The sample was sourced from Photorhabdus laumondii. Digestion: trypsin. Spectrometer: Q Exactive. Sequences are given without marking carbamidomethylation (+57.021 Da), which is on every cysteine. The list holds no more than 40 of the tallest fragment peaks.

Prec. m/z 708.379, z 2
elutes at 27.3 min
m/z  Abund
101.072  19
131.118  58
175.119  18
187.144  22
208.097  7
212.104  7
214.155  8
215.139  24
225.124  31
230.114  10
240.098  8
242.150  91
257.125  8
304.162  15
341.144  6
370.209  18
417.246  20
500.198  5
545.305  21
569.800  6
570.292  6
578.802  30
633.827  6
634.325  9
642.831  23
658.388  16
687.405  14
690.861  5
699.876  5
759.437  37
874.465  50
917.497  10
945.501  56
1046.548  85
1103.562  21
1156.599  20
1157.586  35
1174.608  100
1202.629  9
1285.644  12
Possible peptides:
1) LQQTADTLQIER, probability 99%
Mods: none
Bonds covered: 10 of 11
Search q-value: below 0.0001
From protein: SnoaL-like domain-containing protein (GPY51_04525, A0A6L9JN76)
Protein's organism: Photorhabdus laumondii
Assignments:
imm. Q: 101.072
y1: 175.119
internal QT-H2O: 212.104
a2: 214.155
b2-NH3: 225.124
internal QT: 230.114
b2: 242.150
internal QQ: 257.125
y2: 304.162
b3: 370.209
y3: 417.246
y4: 545.305
y10-H2O^2+: 578.802
y11-H2O^2+: 642.831
y5: 658.388
y6: 759.437
y7: 874.465
y8: 945.501
y9: 1046.548
y10-H2O: 1156.599
y10-NH3: 1157.586
y10: 1174.608
y11-NH3: 1285.644
Likely co-fragmented peptide: TLVGETEPTSGVVK (2+, m/z 708.88): b2 215.139, y7 687.405, y9 917.497, y11 1103.562, y12 1202.629